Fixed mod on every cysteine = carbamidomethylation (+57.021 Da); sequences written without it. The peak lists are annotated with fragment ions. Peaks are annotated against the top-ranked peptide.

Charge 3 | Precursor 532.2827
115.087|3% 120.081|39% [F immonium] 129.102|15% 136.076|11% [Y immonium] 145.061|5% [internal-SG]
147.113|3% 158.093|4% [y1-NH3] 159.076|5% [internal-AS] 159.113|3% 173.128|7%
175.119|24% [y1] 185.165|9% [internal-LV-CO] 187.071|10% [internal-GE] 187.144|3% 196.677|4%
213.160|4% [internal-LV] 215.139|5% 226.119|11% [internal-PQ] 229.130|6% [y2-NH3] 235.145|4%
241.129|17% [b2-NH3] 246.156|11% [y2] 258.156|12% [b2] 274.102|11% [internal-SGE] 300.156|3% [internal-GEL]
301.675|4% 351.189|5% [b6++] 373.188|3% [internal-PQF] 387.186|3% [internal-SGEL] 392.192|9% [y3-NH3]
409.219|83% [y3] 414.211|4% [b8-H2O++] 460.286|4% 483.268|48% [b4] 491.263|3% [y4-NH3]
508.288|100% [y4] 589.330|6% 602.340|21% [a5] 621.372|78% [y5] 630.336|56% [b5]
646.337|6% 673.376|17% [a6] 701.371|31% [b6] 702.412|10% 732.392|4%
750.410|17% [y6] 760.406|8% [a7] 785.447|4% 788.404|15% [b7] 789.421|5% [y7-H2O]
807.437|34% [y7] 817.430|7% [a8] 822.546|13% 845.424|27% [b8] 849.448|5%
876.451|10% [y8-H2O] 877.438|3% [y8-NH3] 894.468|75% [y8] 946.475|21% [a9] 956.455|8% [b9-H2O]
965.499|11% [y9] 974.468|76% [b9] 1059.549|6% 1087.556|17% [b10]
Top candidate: TRPQFASGELVYAR
Chance of being right: 99%
Error: -0.0 ppm; Cleavages seen: 11 of 13; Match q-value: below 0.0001; Taxon: Sordaria macrospora
Likely interfering peptide: LTM(+15.99)IETALR [z=2] - 215.139 b2; 460.286 y4; 589.330 y5; 702.412 y6; 849.448 y7

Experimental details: Species sampled: Sordaria macrospora. The peptides result from digestion with trypsin.